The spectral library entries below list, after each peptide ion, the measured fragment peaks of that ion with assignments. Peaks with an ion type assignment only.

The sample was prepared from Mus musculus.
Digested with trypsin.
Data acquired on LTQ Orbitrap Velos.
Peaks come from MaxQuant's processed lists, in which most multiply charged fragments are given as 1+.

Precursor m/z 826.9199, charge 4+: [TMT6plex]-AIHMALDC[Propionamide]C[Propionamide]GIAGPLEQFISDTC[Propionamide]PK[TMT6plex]
[120.081,274] "imm. F", [376.278,81] "y1", [473.327,999] "y2", [647.377,339] "y3", [748.433,119] "y4"
[863.436,93] "y5", [919.474,111] "b15++", [932.473,153] "y6-H2O", [950.482,414] "y6", [1063.559,215] "y7"
[1321.112,96] "b22-NH3++", [1386.661,211] "b10", [1499.742,220] "b11", [1570.777,375] "b12", [1627.785,249] "b13"
[1966.969,182] "b16"
Confidence in the match: 99%

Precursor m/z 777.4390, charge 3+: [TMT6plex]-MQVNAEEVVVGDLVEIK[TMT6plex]
[102.055,86] "imm. E", [201.088,58] "internal AE", [230.170,59] "tag ion", [259.093,65] "internal EE", [371.192,65] "internal VVGD"
[376.277,317] "y1", [489.363,283] "y2", [618.403,493] "y3", [702.380,67] "b4", [717.476,425] "y4"
[773.423,155] "b5", [830.554,58] "y5", [902.460,270] "b6", [945.595,101] "y6", [1002.605,361] "y7"
[1031.506,999] "b7", [1101.678,196] "y8", [1130.573,451] "b8", [1229.637,75] "b9"
Confidence in the match: 99%

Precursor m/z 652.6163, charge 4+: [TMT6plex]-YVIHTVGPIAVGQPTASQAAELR
[101.071,93] "imm. Q", [110.071,68] "imm. H", [171.113,112] "internal AV", [181.097,46] "internal PT-H2O", [186.087,126] "internal GQ"
[199.109,87] "internal PT", [288.203,72] "y2", [371.731,51] "b4++", [422.254,55] "b5++", [462.784,46] "b6-H2O++"
[471.781,84] "b6++", [488.278,100] "y4", [513.267,78] "y10-H2O++", [559.325,281] "y5", [687.381,86] "y6"
[774.412,447] "y7", [845.455,289] "y8", [942.544,51] "b6", [946.493,131] "y9", [999.592,161] "b7"
[1025.540,86] "y10-H2O", [1043.552,999] "y10", [1181.730,172] "a9", [1209.723,321] "b9", [1280.761,947] "b10"
[1379.834,418] "b11", [1436.851,236] "b12", [1564.916,402] "b13"
Confidence in the match: 99%